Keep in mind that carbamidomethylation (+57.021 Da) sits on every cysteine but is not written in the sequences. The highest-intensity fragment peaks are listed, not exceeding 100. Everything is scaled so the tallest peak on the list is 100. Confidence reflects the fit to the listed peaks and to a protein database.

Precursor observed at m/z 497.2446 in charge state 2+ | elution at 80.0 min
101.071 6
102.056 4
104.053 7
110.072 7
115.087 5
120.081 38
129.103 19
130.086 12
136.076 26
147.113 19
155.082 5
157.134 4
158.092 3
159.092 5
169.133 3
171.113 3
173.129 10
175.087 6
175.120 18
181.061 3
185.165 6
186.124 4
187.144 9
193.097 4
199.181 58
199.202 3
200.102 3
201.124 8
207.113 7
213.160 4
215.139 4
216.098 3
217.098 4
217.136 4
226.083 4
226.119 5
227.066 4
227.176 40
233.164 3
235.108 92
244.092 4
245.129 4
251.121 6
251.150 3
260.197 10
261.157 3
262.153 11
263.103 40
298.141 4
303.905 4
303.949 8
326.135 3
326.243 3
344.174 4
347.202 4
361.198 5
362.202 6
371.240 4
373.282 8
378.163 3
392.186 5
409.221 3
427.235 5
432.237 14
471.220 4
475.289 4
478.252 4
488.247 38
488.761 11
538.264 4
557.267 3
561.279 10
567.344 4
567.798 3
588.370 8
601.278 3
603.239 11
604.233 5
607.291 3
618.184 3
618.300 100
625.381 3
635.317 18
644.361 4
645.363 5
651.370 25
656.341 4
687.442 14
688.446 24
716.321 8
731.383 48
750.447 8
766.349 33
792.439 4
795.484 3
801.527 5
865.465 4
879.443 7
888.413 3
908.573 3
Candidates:
1) DFIGEAWR	0.99
Mods: none
Molecular formula: C46H64N12O13
Mass error: +3.1 ppm
Backbone bonds with an ion: 6 of 7
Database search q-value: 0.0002
Protein's organism: Mus musculus
Observed mass: 992.475 Da
Residues the ladder does not order: D1-F2
Matched peaks: 102.056 -> immonium E; 120.081 -> immonium F; 158.092 -> y1-17; 159.092 -> immonium W; 175.120 -> y1; 235.108 -> a2; 263.103 -> b2; 344.174 -> y2-17; 361.198 -> y2; 432.237 -> y3; 561.279 -> y4; 601.278 -> y5-17; 618.300 -> y5; 731.383 -> y6

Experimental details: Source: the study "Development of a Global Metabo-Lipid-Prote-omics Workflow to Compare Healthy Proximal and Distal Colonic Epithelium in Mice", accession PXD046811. Species of origin: Mus musculus. Sample conditions: genotype: wild type; health: healthy. Protein digestion was performed with trypsin. Fragmentation by HCD; spectra measured on Q Exactive HF-X.